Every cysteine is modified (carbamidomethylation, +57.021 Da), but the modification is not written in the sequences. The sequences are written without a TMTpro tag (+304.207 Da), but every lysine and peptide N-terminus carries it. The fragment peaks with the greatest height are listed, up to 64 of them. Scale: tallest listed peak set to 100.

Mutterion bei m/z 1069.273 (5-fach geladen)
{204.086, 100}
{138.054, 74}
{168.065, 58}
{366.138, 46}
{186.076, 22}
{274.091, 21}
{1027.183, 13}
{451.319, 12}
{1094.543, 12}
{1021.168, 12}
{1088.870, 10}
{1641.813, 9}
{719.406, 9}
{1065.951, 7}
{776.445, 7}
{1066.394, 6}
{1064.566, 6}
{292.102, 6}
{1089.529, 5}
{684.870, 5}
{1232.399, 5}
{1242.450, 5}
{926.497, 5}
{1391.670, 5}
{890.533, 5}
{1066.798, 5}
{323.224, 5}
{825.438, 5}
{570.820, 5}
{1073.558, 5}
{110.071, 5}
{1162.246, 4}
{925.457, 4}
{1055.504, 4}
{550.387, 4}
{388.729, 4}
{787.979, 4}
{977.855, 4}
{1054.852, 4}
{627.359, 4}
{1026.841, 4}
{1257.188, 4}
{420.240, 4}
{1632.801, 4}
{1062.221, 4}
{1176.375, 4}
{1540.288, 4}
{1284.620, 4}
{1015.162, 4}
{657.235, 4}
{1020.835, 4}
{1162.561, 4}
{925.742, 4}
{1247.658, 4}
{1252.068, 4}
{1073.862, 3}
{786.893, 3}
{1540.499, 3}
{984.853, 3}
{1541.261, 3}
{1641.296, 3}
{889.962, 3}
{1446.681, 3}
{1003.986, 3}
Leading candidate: DGSIVIHNLDYSDN[+2262.8143]GTFTCDVK with an M+1 precursor
Reliability: highly likely
Formula: C208[13C]14H352N36[15N]4O107S
Monoisotopic mass: 5340.3404 Da
Explained intensity: 68%
Bond coverage: 10 of 21
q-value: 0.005
Protein: Myelin protein P0 (MPZ, P25189)
Taxon: Homo sapiens
Order not shown by the fragments: G2-V5, I6-N8, Y11-T16, C19-D20
Fragment annotation:
451.319 y1
550.387 y2
825.438 y4
926.497 y5
1073.558 y6
420.240 b1
776.445 b5
570.820 b8^2
627.359 b9^2
684.870 b10^2
138.054 ox HexNAc fragment
168.065 ox HexNAc-2H2O
186.076 ox HexNAc-H2O
204.086 ox HexNAc
274.091 ox NeuAc-H2O
292.102 ox NeuAc
366.138 ox HexHexNAc
657.235 ox HexHexNAcNeuAc
1026.841 Y0^3
1094.543 Y1^3
1641.296 Y1^2
110.071 imm. H
1027.183 Y0^3+i

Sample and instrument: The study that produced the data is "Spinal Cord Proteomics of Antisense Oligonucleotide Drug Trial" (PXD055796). The biological material was derived from Homo sapiens. Conditions of this sample: run type: fraction series; material: spinal cord tissue; extract: high-pH reversed-phase peptide fraction; fraction: 60. Digested with trypsin. MS2 spectra: HCD, acquired on Orbitrap Astral.